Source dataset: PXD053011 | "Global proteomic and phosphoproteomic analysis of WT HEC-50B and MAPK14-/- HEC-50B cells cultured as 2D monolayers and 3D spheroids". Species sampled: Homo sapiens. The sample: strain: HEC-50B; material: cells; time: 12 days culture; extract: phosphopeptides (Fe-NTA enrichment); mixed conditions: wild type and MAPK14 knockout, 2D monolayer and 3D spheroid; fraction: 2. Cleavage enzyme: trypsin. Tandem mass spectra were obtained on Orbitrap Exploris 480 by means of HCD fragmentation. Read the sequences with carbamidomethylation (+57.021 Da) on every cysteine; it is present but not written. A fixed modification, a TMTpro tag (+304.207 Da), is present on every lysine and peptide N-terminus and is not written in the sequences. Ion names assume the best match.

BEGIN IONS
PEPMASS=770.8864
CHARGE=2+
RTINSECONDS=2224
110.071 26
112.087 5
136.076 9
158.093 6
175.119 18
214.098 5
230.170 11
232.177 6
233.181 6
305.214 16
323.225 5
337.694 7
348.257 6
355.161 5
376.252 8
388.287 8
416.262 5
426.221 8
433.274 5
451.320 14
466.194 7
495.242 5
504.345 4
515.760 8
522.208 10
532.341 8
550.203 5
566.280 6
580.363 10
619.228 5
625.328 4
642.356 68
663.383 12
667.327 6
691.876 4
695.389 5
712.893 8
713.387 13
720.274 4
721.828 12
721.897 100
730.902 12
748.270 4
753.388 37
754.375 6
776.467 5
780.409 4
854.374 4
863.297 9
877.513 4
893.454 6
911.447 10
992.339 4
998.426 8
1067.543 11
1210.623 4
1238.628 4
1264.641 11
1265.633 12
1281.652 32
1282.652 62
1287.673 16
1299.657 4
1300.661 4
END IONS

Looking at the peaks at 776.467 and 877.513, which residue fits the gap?
Peak-to-peak difference 101.046; matches threonine (T), residue mass 101.048.

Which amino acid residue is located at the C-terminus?
Arginine, R.

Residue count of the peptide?
The peptide has 11 residues.

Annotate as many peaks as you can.
110.07 imm. H; 112.09 imm. R-NH3; 158.09 y1-NH3; 175.12 y1; 305.21 whole tag; 348.26 a1; 376.25 b1; 426.22 y3; 433.27 b2; 495.24 y4-H3PO4; 504.35 a3; 532.34 b3; 566.28 y5-H3PO4; 663.38 b4; 667.33 y6-H3PO4; 721.90 parent-H3PO4 2+; 776.47 b5; 780.41 y7-H3PO4; 877.51 b6; 911.45 y8-H3PO4; 1067.54 y10-H3PO4

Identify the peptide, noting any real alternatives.
AGVMITAS[Phospho]HNR - high

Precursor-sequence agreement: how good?
Theoretical m/z = 770.8850, thus error = +1.9 ppm.

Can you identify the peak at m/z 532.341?
The identity of the m/z 532.341 peak is b3: the first 3 residues (AGV), charge 1+.

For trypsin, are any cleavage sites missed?
None present.